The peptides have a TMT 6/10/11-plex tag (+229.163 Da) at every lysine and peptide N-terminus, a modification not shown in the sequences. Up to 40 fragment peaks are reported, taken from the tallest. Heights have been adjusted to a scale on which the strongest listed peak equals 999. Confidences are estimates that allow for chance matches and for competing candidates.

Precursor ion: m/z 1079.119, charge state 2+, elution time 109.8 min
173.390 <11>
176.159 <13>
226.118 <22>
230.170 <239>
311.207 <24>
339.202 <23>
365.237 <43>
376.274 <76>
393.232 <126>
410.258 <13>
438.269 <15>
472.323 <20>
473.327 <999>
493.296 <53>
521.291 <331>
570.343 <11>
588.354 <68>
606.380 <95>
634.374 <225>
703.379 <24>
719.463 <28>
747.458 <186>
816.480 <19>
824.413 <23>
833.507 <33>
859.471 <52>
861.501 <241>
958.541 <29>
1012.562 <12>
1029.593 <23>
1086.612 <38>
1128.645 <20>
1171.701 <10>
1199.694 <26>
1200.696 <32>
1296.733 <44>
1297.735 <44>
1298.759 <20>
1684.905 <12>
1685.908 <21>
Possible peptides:
1) YQILNPAGIVGVDDPK: near certain, 99%
Elemental formula: C93[13C]8H163N21[15N]2O28 | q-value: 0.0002 | Source protein: RH59876p (Mhc-RB, B8A423) | Location: 723-738
Fragment ions:
internal-PAG 226.12
cleaved tag 230.17
internal-PAGI 339.20
a1 365.24
y1 376.27
b1 393.23
internal-ILNP 438.27
y2 473.33
a2 493.30
b2 521.29
y3-H2O 570.34
y3 588.35
a3 606.38
b3 634.37
y4 703.38
a4 719.46
b4 747.46
a5 833.51
y6 859.47
b5 861.50
b7-NH3 1012.56
b7 1029.59
b8 1086.61
y9 1128.65
a9 1171.70
b9 1199.69
b9 13C 1200.70
y11 1296.73
y11 13C 1297.74
b10 1298.76
b14 1684.91
b14 13C 1685.91

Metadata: The sample was sourced from Drosophila melanogaster. Experimental condition: run type: fraction series; strain: w1118; material: thorax (skeletal muscle), male; mixed conditions: age 1 week and 8 weeks; fraction: 2. The peptides come from proteins digested with trypsin. Spectra were recorded on Orbitrap Fusion using HCD fragmentation.